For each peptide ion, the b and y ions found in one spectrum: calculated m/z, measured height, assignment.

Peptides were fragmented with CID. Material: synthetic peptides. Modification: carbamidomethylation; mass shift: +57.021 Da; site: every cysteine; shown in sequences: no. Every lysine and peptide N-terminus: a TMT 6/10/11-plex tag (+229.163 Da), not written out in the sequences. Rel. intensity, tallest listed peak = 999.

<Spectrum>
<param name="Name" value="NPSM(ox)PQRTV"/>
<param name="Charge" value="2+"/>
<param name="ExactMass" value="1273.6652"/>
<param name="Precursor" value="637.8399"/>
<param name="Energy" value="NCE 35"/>
<peak_mz>219.134 300.677 344.213 374.195 375.235 441.266 466.237 503.294 528.298 579.300 600.346 675.333 747.382 834.414 900.445 931.467 1056.546</peak_mz>
<rel_int>20 20 999 10 70 40 40 10 749 879 320 60 40 30 160 929 10</rel_int>
<ann>"y2" "y5²⁺" "b1" "y6²⁺" "y3" "b2" "y8²⁺" "y4" "b3" "b8²⁺" "y5" "b4" "y6" "y7" "b6" "y8" "b7"</ann>
</Spectrum>

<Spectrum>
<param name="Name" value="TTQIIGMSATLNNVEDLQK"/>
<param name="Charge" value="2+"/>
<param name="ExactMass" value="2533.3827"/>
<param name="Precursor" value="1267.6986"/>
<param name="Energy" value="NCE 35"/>
<peak_mz>376.276 432.266 504.334 560.324 617.418 673.408 732.445 786.492 843.514 861.488 931.498 960.556 974.554 988.040 1052.069 1061.586 1074.599 1102.593 1132.623 1188.642 1233.671 1301.726 1346.755 1402.774 1460.798 1473.811 1560.843 1574.841 1673.909 1691.884 1748.905 1802.952 1861.989 1917.979 1975.073</peak_mz>
<rel_int>140 80 140 699 729 899 290 929 659 300 10 200 649 10 20 440 250 20 250 579 360 360 120 480 170 330 719 140 170 170 999 130 450 440 100</rel_int>
<ann>"y1" "b2" "y2" "b3" "y3" "b4" "y4" "b5" "b6" "y5" "y15²⁺" "y6" "b7" "y16²⁺" "y17²⁺" "b8" "y7" "y18²⁺" "b9" "y8" "b10" "y9" "b11" "y10" "b12" "y11" "y12" "b13" "b14" "y13" "y14" "b15" "y15" "b16" "y16"</ann>
</Spectrum>

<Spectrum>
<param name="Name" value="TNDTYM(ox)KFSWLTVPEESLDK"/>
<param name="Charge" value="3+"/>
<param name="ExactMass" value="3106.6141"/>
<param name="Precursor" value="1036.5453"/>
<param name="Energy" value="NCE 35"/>
<peak_mz>376.276 491.303 523.782 560.288 604.387 691.419 738.384 773.422 781.900 816.938 820.461 874.940 890.472 931.482 949.504 971.434 982.005 1046.557 1142.619 1144.587 1145.625 1209.109 1246.673 1252.625 1274.674 1309.167 1359.757 1366.680 1475.760 1545.836 1632.868</peak_mz>
<rel_int>217 43 43 174 22 87 65 22 43 22 65 152 43 282 195 43 586 999 22 22 130 22 195 22 195 43 87 261 109 43 22</rel_int>
<ann>"y1" "y2" "y7²⁺" "b3" "y3" "y4" "b8²⁺" "y11²⁺" "b9²⁺" "y12²⁺" "y5" "b10²⁺" "y13²⁺" "b11²⁺" "y6" "b6" "b12²⁺" "y7" "y15²⁺" "b15²⁺" "y8" "b16²⁺" "y9" "b17²⁺" "y17²⁺" "b18²⁺" "y10" "b19²⁺" "b8" "y11" "y12"</ann>
</Spectrum>

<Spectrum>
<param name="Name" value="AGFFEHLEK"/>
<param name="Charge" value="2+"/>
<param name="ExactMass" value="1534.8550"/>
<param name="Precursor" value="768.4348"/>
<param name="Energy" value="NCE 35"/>
<peak_mz>301.207 358.229 376.276 378.234 459.737 505.318 516.279 580.801 589.824 618.402 652.366 755.461 781.408 884.504 918.467 1031.572 1160.594 1178.641 1235.662</peak_mz>
<rel_int>140 220 619 30 70 999 50 80 20 719 380 779 699 380 529 859 539 280 320</rel_int>
<ann>"b1" "b2" "y1" "y4²⁺" "b6²⁺" "y2" "b7²⁺" "b8²⁺" "y7²⁺" "y3" "b4" "y4" "b5" "y5" "b6" "y6" "b8" "y7" "y8"</ann>
</Spectrum>